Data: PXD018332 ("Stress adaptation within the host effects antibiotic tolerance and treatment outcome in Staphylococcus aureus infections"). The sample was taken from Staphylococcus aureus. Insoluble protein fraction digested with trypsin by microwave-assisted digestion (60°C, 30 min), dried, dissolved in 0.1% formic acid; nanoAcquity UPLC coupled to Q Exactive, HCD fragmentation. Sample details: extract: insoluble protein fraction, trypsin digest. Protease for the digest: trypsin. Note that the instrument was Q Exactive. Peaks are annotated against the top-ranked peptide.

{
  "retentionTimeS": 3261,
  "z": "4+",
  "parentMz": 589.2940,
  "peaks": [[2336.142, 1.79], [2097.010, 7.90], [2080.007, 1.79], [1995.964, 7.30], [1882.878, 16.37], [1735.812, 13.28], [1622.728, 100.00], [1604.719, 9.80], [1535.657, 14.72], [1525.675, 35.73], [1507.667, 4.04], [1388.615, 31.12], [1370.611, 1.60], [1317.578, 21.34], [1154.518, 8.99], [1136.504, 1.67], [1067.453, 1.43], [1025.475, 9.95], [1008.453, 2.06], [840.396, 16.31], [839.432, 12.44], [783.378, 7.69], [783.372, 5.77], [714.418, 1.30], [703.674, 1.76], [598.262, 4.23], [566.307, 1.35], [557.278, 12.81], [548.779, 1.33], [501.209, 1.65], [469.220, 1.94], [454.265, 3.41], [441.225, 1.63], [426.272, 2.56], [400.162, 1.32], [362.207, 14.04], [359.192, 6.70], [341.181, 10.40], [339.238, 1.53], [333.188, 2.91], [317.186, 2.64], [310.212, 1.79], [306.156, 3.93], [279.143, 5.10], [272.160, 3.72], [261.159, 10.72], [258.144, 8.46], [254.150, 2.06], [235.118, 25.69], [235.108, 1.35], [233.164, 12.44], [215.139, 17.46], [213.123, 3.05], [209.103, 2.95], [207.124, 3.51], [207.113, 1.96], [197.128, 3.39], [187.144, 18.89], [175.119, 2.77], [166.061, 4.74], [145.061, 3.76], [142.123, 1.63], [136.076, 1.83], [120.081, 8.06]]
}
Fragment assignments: 120.081: Imm-F, 136.076: Imm-Y, 145.061: b2, 175.119: y1, 187.144: int LT-CO, 197.128: int LT-H2O, 207.113: int AY-CO, 207.124: int PH-CO, 209.103: int HA, 215.139: int LT, 233.164: int LF-CO, 235.108: int AY, 235.118: int PH, 254.150: int GLT-H2O, 258.144: b3, 261.159: int LF, 272.160: int GLT, 279.143: y5++, 306.156: int PHA, 333.188: y3, 341.181: b4-H2O, 359.192: b4, 362.207: int TLF, 454.265: b5-H2O, 469.220: int PHAY, 501.209: int HAYE, 557.278: y5, 598.262: int PHAYE, 703.674: b20+++, 714.418: b7-H2O, 783.372: y7, 840.396: y8, 1008.453: y10-NH3, 1025.475: y10, 1136.504: y11-H2O, 1154.518: y11, 1317.578: y12, 1370.611: y13-H2O, 1388.615: y13, 1507.667: y14-H2O, 1525.675: y14, 1604.719: y15-H2O, 1622.728: y15, 1735.812: y16, 1882.878: y17, 1995.964: y18, 2097.010: y19
Call: SGLTLFLPHAYEGQGPEHSSAR
Chance of being right: 0.99
Runners-up: n/a
Mods: none | Molecular formula: C104H156N30O33 | Matched intensity: 89% | Cleavages seen: 17 of 21 | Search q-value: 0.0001 | Order taken from the database: S1-G2, G13-Q14, P16-E17, H18-S19